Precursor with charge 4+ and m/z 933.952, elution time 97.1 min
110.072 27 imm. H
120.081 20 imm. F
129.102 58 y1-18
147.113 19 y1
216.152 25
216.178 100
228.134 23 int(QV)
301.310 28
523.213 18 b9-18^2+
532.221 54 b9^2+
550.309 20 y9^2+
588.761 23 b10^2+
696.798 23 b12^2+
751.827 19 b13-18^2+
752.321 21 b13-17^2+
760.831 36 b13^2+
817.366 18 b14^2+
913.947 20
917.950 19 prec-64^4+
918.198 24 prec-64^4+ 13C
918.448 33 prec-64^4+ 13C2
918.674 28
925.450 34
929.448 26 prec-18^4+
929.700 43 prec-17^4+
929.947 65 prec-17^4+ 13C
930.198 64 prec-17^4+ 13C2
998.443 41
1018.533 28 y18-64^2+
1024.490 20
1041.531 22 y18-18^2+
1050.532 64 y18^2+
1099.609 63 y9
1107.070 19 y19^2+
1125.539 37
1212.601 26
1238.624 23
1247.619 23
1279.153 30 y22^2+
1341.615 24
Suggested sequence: EGSSHNWQHITDQIGM(+15.99)FCFTGLKPEQVERLTK (possible, 60%); anything else (possible, 40%)

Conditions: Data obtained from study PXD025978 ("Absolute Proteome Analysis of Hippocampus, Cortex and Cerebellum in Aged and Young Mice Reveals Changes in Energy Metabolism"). The sample is from Mus musculus. Sample conditions: strain: C57BL/10J; extract: SDS lysate, MED FASP LysC and trypsin digest. Proteins were subjected to digestion with trypsin. Note that the data were acquired on Q Exactive HF with HCD fragmentation.